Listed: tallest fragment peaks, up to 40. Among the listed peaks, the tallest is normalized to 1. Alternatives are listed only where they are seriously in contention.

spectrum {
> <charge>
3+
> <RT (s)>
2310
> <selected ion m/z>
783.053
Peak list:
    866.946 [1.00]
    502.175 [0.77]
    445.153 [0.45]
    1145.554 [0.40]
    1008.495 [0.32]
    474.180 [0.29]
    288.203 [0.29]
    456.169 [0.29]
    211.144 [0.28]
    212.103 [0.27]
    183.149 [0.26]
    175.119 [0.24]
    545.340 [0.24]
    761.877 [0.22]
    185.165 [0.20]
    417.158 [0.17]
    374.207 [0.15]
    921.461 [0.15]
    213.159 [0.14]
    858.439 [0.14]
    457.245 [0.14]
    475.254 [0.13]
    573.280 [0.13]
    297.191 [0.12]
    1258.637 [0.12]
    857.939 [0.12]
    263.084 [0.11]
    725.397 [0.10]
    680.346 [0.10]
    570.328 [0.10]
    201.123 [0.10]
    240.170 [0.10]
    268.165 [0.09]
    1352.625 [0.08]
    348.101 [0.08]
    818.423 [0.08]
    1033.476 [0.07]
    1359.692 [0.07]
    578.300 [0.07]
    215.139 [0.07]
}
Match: C[Pyro-carbamidomethyl]FGPGLPLYTLHSSSSDKELR
Certainty: 70%
Lower-ranked matches: none close
Fragment matches:
175.119	y1
183.149	internal LP-28
211.144	internal LP
212.103	internal GPG
215.139	internal TL
263.084	a2
268.165	internal PGL
288.203	y2
348.101	b3
374.207	y6^2
417.158	a4
445.153	b4
474.180	a5
475.254	internal PLYT
502.175	b5
545.340	y4
573.280	y10^2
680.346	y12^2
725.397	internal PLYTLH
761.877	y13^2
818.423	y14^2
857.939	y15-18^2
858.439	y15-17^2
866.946	y15^2
921.461	y8
1008.495	y9
1145.554	y10
1258.637	y11
1359.692	y12

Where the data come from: The proteins underwent trypsin digestion. Spectra were acquired by HCD fragmentation; the instrument was Q Exactive.